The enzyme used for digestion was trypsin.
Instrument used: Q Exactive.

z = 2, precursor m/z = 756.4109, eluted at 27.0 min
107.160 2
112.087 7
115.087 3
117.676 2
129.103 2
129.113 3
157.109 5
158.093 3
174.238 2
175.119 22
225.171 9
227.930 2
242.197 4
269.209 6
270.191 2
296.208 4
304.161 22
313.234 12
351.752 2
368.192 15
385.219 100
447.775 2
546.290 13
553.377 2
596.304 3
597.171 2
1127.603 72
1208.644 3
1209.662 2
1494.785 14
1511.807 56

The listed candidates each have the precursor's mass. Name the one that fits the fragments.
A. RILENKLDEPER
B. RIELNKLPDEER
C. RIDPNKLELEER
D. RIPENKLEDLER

C, peptide RIDPNKLELEER. Count of matched b and y ions: 4 for A, 4 for B, 8 for C and 4 for D.

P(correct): 0.99
Ions assigned: y1+ = 175.119 | y2+ = 304.161 | y4+ = 546.290 | y9+ = 1127.603 | b2+ = 270.191 | b3+ = 385.219 | b5+ = 596.304 | b10+ = 1208.644 | y1-H2O+ = 157.109 | y1-NH3+ = 158.093 | b3-NH3+ = 368.192 | a1+ = 129.113 | a2+ = 242.197 | precursor+ = 1511.807 | immonium R-NH3 = 112.087